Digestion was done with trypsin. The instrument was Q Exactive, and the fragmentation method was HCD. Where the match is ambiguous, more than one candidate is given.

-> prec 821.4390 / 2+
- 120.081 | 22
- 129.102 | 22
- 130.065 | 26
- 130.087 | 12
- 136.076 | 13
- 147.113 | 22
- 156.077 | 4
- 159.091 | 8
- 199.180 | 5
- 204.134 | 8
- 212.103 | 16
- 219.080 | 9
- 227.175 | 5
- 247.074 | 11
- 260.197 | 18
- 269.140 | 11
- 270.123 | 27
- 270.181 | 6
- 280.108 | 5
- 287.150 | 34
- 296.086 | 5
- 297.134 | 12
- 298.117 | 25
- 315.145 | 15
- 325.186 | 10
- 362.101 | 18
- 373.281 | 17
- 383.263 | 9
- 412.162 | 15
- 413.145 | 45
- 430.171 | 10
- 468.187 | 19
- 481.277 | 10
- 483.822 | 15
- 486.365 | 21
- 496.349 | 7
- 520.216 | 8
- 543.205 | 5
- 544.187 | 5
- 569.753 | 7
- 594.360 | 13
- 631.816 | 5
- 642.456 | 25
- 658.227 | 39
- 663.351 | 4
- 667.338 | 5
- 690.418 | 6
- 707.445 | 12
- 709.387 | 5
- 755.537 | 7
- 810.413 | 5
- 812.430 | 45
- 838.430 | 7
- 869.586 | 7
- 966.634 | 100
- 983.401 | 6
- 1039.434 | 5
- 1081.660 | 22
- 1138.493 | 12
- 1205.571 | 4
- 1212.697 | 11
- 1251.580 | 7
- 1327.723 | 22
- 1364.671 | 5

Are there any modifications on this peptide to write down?
None to report.

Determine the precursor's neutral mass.
Result 1640.863 Da; calc: (m/z − 1.00728) × 2.

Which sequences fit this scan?
QWDMDPNIGVILIK
Chance of being right: 99%

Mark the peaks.
y1-18 129.102
y1-17 130.087
y1 147.113
Imm-W 159.091
internal IL-28 199.180
internal PN 212.103
internal DM-28 219.080
internal IL 227.175
internal DM 247.074
y2 260.197
internal IGV 270.181
a2 287.150
b2-18 297.134
b2-17 298.117
b2 315.145
internal PNI 325.186
internal DMD 362.101
y3 373.281
internal IGVI 383.263
b3-18 412.162
b3-17 413.145
b3 430.171
internal PNIGV 481.277
y9^2 483.822
y4 486.365
b4-18 543.205
b4-17 544.187
internal PNIGVI 594.360
y6 642.456
b5-18 658.227
y7 755.537
precursor-18^2 812.430
y8 869.586
y9 966.634
b8-17 983.401
b9-18 1039.434
y10 1081.660
b10-18 1138.493
y11 1212.697
b11-18 1251.580
y12 1327.723
b12-18 1364.671

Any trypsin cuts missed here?
Zero.

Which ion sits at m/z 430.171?
At m/z 430.171: b3, corresponding to the first 3 residues (QWD), charge 1+.

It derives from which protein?
3-hydroxyisobutyryl-CoA hydrolase, mitochondrial (NEMVEDRAFT_v1g158887, A7RHZ5), residues 74 to 87.

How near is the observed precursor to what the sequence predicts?
+2.3 ppm, based on a calculated m/z of 821.4371.